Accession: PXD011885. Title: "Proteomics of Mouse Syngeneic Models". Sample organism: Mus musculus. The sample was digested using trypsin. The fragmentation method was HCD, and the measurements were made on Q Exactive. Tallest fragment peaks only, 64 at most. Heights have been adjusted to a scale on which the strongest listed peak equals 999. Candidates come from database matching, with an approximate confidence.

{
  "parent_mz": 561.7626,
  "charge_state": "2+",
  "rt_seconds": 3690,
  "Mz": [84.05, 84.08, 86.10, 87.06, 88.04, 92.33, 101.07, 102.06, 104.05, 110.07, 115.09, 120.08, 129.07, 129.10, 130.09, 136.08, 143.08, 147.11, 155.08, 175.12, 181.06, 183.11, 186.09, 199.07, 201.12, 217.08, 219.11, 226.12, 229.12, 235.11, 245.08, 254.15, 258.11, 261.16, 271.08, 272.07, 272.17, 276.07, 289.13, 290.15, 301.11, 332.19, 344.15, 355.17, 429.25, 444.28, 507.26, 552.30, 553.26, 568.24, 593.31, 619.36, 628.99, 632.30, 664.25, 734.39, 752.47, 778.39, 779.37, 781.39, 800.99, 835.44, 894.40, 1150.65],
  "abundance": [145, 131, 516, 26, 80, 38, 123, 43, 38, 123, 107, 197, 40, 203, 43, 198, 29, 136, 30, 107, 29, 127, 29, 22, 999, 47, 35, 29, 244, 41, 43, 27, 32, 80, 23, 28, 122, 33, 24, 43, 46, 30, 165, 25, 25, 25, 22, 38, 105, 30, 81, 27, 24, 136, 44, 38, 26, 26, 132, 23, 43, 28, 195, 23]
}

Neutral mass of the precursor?
1121.511 Da, which is the difference m/z − 1.00728 multiplied by 2.

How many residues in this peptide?
10 amino acid residues.

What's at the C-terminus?
K (lysine).

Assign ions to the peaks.
y1 147.11, y2 261.16, y3 332.19, y6 632.30, y7 779.37, y8 894.40, b2 229.12, b3 344.15, y1-H2O 129.10, y1-NH3 130.09, a1 88.04, a2 201.12, int AN 186.09, int FA 219.11, int AND 301.11, immonium K-NH3 84.08, immonium L/I 86.10, immonium N 87.06, immonium F 120.08

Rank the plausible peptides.
DLDFANDANK
P(correct): 90%

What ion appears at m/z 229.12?
Ion b2 is the peak at m/z 229.12: the first 2 residues (DL), charge 1+.

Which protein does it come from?
Inositol 1,4,5-trisphosphate-gated calcium channel ITPR2 (Itpr2, Q9Z329), residues 441 to 450.

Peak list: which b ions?
b2 and b3.

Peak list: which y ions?
y1, y2, y3, y6, y7 and y8.